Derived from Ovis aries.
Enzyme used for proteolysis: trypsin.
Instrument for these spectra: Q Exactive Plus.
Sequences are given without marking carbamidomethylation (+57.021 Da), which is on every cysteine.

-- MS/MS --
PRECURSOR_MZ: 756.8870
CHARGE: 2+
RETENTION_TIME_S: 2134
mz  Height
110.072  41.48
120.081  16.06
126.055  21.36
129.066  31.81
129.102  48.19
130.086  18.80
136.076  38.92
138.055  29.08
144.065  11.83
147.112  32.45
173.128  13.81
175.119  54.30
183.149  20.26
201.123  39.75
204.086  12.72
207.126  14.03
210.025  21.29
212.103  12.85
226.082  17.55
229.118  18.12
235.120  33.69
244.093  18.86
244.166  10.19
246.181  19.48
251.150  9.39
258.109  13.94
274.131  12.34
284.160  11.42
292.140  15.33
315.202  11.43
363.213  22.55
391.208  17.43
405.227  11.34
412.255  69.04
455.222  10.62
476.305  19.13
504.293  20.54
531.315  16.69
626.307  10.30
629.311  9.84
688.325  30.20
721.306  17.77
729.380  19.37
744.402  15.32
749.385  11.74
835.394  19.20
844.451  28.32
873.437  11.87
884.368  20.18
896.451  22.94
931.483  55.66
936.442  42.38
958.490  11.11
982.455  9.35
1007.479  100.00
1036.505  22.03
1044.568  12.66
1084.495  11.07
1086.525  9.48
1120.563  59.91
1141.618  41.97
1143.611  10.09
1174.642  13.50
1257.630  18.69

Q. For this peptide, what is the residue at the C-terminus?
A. Lysine, i.e. K.

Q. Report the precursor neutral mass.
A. 1511.759 Da, the result of (m/z minus 1.00728) times 2.

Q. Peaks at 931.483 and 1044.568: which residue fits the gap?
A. The residue matching the gap of 113.085 is leucine or isoleucine (L/I), residue mass 113.084.

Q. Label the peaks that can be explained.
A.
y1	147.112
y2	246.181
y5	531.315
y8	844.451
y9	931.483
y10	1044.568
y11	1141.618
b2	129.066
b3	258.109
b10	982.455
y1-H2O	129.102
y1-NH3	130.086

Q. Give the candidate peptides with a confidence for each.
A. GAENPLSGQQGLDVK
Certainty: 99%